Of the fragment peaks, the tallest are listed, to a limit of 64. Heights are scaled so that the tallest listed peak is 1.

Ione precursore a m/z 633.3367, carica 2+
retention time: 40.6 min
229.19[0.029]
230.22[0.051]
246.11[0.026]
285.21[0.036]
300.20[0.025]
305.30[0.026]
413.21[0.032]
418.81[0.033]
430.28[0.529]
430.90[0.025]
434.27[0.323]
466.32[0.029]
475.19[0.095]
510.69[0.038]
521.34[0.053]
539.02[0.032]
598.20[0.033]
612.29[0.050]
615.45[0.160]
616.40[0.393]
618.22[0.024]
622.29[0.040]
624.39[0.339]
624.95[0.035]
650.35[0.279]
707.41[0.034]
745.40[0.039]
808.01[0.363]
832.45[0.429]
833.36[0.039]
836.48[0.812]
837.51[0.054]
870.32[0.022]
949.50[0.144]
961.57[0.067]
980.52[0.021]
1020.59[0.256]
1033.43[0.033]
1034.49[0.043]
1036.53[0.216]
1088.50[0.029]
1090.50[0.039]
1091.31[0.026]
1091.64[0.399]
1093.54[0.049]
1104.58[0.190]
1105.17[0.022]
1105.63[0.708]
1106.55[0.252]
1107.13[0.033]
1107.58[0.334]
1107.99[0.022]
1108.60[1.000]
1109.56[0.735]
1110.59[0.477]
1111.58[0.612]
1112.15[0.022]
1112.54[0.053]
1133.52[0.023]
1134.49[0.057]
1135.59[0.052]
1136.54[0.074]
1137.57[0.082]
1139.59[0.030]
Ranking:
#1 (tmtpro)-ESEGELAAR (very high)
Chemical formula: C46[13C]7H89N13[15N]2O20
Calculated monoisotopic mass: 1264.6584 Da
Matched intensity: 40%
Bonds covered: 8 of 8
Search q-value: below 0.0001
Protein match: Hydrolases or acyltransferases (Alpha/beta hydrolase superfamily) (KY5_0734c, A0A291Q2C2)
Organism: Streptomyces formicae
Order not fixed by the main ion series: none
Fragment ions: [(229.19, "y2-NH3"), (246.11, "y2"), (413.21, "y4-NH3"), (430.28, "y4"), (434.27, "b1"), (521.34, "b2"), (616.40, "y6"), (622.29, "a3"), (624.39, "p-H2O(2+)"), (650.35, "b3"), (707.41, "b4"), (745.40, "y7"), (832.45, "y8"), (833.36, "y8 M+1"), (836.48, "b5"), (837.51, "b5 M+1"), (949.50, "b6"), (1020.59, "b7"), (1091.64, "b8")]

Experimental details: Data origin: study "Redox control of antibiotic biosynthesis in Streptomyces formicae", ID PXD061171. The analysed material came from Streptomyces formicae. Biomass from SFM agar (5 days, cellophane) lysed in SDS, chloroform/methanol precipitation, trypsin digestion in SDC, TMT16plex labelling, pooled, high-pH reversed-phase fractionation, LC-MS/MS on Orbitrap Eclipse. Proteolytic enzyme: trypsin. Instrument = Orbitrap Eclipse; fragmentation = CID. Fragment m/z values are accurate only to about 0.5.